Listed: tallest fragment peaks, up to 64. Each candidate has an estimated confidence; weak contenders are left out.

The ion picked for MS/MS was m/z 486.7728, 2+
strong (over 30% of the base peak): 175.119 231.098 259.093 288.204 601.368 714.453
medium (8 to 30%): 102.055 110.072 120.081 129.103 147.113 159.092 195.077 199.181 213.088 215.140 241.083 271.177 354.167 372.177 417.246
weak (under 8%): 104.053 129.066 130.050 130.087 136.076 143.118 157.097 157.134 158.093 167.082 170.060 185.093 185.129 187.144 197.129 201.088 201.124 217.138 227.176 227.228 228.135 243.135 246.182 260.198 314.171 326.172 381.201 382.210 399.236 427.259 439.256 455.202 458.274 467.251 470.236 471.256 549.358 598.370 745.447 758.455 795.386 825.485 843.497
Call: EELIAEIR (0.98)
Modifications: none
Error: +2.3 ppm
Matched intensity: 74%
Backbone bonds with an ion: 6 of 7
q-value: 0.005
Labelled peaks:
* 102.055 = a1
* 157.134 = internal IA-CO
* 158.093 = y1-NH3
* 175.119 = y1
* 185.129 = internal IA
* 199.181 = internal LI-CO
* 201.088 = internal AE
* 215.140 = internal EL-CO
* 227.176 = internal LI
* 231.098 = a2
* 241.083 = b2-H2O
* 243.135 = internal EL
* 259.093 = b2
* 271.177 = y2-NH3
* 288.204 = y2
* 314.171 = internal IAE
* 354.167 = b3-H2O
* 372.177 = b3
* 399.236 = y3-H2O
* 417.246 = y3
* 427.259 = internal ELIA
* 467.251 = b4-H2O
* 471.256 = y4-NH3
* 601.368 = y5
* 714.453 = y6
* 825.485 = y7-H2O
* 843.497 = y7

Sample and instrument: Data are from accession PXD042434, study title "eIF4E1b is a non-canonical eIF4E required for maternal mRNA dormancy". The sample material stems from Danio rerio. The digest was prepared with trypsin. Fragmentation by HCD.